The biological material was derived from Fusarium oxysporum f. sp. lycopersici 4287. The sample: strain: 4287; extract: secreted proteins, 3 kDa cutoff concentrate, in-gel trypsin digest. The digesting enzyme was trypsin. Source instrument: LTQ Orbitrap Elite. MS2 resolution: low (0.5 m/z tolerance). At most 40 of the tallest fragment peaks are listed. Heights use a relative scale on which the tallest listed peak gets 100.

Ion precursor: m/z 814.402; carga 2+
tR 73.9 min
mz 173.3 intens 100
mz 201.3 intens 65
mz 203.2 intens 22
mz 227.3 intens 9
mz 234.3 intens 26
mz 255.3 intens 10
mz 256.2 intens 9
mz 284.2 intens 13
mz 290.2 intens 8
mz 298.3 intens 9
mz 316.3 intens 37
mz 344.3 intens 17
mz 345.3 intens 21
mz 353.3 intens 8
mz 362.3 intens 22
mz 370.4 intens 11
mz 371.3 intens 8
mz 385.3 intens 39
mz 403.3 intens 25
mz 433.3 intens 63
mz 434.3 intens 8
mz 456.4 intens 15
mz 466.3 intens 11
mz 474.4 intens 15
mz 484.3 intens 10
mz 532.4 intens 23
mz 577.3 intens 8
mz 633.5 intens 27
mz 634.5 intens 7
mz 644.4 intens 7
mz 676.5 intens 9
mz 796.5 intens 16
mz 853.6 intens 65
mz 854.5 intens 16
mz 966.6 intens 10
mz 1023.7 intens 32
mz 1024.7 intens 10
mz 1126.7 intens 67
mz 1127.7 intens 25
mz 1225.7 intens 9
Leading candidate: SLDSVCGLGYTVAQSK (confident)
Mods: none | Molecular formula: C69H114N18O25S | Explained intensity: 85% | Bonds covered: 13 of 15 | Residues the ladder does not order: S1-L2, S15-K16
Peak identities:
173.3  a2
201.3  b2
234.3  y2
298.3  b3-H2O
316.3  b3
344.3  y3-H2O
345.3  y3-NH3
362.3  y3
385.3  b4-H2O
403.3  b4
433.3  y4
434.3  y4 isotope
474.4  a5
484.3  b5-H2O
532.4  y5
577.3  a6
633.5  y6
644.4  b7-H2O
796.5  y7
853.6  y8
854.5  y8 isotope
966.6  y9
1023.7  y10
1024.7  y10 isotope
1126.7  y11
1127.7  y11 isotope
1225.7  y12